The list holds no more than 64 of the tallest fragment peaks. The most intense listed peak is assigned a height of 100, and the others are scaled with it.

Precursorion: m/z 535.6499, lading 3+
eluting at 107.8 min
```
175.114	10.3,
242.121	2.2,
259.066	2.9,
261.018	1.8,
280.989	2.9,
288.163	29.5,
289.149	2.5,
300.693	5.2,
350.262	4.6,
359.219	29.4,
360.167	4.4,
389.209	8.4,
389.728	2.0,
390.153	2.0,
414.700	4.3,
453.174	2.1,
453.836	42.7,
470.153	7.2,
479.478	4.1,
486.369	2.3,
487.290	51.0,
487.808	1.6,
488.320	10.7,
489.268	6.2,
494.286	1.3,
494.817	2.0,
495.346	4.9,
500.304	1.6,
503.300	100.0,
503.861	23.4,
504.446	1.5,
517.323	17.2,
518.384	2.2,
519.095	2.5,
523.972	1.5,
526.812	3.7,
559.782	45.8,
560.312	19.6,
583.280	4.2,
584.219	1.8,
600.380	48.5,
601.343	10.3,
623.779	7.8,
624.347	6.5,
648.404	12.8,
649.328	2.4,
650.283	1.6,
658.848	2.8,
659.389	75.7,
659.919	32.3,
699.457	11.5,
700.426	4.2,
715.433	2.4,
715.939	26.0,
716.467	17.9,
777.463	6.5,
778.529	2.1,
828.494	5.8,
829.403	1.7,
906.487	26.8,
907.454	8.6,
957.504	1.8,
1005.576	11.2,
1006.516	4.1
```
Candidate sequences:
  [+304.2071]-LVMEEVLQALR (confidence 0.99)
Modified residues: a TMTpro tag on the N-terminus | Elemental formula: C65[13C]7H126N16[15N]2O20S | Precursor error: -0.8 ppm | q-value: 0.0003 | From protein: Transcriptional regulator (KY5_1027c, A0A291Q3I2) | Protein positions: 113-123 | Protein's organism: Streptomyces formicae
Peak labels: 175.114 (y1), 300.693 (y5 2+), 487.290 (y4), 600.380 (y5), 648.404 (b3), 699.457 (y6), 777.463 (b4), 828.494 (y7), 906.487 (b5), 957.504 (y8), 1005.576 (b6)

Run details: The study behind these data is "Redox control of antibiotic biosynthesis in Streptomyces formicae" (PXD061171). organism=Streptomyces formicae. Conditions of this sample: material: whole-cell biomass; medium: SFM agar; time: 5 days growth. Digestion was done with trypsin. MS/MS on Orbitrap Eclipse, fragmentation by CID.